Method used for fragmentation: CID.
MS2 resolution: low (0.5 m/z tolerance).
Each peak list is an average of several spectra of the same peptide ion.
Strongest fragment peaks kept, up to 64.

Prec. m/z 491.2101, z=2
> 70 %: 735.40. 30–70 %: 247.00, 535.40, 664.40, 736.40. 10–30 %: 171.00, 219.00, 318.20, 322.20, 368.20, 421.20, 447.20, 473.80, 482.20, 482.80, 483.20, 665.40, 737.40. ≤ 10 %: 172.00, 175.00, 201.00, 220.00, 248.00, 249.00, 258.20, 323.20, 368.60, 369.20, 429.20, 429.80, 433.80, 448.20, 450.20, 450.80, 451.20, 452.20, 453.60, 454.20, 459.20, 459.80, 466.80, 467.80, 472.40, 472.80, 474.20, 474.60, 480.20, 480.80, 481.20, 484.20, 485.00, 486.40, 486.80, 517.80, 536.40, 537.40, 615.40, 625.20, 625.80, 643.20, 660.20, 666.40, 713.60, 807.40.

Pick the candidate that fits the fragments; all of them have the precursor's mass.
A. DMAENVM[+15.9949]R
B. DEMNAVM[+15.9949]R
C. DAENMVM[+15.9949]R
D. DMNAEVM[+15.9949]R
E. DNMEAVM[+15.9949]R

A (DMAENVM[+15.9949]R). Counting the matched b and y ions gives 13 for A, 9 for B, 8 for C, 9 for D and 7 for E.

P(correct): 99%
Peak labels: y2 322.20 | y3 421.20 | y4 535.40 | y5 664.40 | y6 735.40 | y6^2 368.20 | b2 247.00 | b3 318.20 | b4 447.20 | b7 807.40 | b4-18 429.20 | b6-17 643.20 | a2 219.00 | precursor-18^2 482.20 | y4 M+1 536.40 | y5 M+1 665.40 | y6 M+1 736.40